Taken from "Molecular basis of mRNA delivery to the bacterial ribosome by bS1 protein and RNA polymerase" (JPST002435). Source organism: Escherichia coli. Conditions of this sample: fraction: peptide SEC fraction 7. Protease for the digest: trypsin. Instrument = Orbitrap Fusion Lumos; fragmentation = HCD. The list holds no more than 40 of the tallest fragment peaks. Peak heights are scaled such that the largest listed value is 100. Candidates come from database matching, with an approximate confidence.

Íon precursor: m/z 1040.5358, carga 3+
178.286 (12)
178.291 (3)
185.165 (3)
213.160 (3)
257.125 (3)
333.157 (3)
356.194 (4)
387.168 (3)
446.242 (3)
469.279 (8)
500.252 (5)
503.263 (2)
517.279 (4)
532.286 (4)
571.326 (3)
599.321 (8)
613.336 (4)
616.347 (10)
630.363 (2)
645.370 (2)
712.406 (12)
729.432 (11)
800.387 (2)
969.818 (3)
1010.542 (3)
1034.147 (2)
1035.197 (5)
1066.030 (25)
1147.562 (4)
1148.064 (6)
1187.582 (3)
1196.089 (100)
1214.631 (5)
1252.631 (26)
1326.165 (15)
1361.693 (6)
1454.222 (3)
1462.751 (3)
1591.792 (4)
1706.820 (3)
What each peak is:
  532.286 y5
  645.370 y6
  1010.542 y9
  1214.631 y11
  1361.693 y12
  1462.751 y13
  1591.792 y14
  1706.820 y15
  1066.030 y19^2
  1147.562 y20^2
  1196.089 y21^2
  1252.631 y22^2
  1326.165 y23^2
  1454.222 y26^2
  969.818 y26^3
  213.160 b2
  469.279 b5
  616.347 b6
  729.432 b7
  1187.582 y21-17^2
  599.321 b6-17
  712.406 b7-17
  185.165 a2
  257.125 internal-ANA
  333.157 internal-NAF
  356.194 internal-VANA
  446.242 internal-NAFL
  1148.064 y20^2+i
Candidates, best first: {"IVANAFLPYPDVLDETFGFHEVIAQTGR": 0.99}
Mods: none; Calculated mass: 3118.5764 Da; Backbone bonds with an ion: 14 of 27; Source protein: Ribosomal RNA small subunit methyltransferase C (rsmC, Q8X510)